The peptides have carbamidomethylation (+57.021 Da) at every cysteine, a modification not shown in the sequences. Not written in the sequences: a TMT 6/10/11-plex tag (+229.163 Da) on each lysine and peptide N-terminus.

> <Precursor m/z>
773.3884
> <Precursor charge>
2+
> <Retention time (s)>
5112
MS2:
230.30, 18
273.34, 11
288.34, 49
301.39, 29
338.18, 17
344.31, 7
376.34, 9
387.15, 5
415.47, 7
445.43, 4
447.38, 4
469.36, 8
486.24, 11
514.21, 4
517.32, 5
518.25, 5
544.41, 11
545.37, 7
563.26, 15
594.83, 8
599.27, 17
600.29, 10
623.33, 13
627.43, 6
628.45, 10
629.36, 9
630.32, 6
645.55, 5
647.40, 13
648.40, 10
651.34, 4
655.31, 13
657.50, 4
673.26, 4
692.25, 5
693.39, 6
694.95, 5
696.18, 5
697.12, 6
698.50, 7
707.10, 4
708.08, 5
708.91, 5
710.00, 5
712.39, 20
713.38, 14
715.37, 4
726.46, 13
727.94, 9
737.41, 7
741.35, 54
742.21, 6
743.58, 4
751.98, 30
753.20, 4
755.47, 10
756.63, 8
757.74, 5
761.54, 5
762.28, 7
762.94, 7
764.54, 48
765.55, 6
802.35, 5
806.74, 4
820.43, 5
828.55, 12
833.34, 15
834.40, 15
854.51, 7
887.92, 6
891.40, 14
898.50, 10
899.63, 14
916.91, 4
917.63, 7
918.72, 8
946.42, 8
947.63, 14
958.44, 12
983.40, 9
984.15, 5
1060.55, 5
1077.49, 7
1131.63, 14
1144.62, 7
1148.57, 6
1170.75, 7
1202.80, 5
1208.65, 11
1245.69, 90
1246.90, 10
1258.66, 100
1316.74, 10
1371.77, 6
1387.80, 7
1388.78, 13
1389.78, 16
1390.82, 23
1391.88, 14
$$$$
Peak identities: a(1) = 273.34; y(2) = 288.34; b(1) = 301.39; b(3) = 469.36; y(4) = 563.26; y(10)^2 = 623.33; a(4) = 627.43; b(4) = 655.31; y(5) = 692.25; a(5) = 698.50; b(5) = 726.46; parent-H2O^2 = 764.54; y(6)-H2O = 802.35; y(6) = 820.43; b(6) = 854.51; y(7) = 891.40; b(7) = 983.40; y(8)-NH3 = 1060.55; y(8) = 1077.49; y(9)-NH3 = 1131.63; y(9) = 1148.57; y(10) = 1245.69; b(9) = 1258.66; b(10) = 1371.77
Ranking:
#1 APAWAQECDLR 99%
PTMs: only the fixed ones | Theoretical neutral mass: 1544.7609 Da | Intensity explained: 40% | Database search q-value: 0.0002 | Precursor neutral mass: 1544.762 Da | Stretches of unproven order: C8-D9

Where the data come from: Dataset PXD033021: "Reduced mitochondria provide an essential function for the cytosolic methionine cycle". The material is from Paratrimastix pyriformis. The sample: material: cells; tmt channels: differential centrifugation subcellular fractions (LOPIT). For digestion, trypsin was used. Data were collected with CID fragmentation on Orbitrap Fusion. MS2 resolution: low (0.5 m/z tolerance).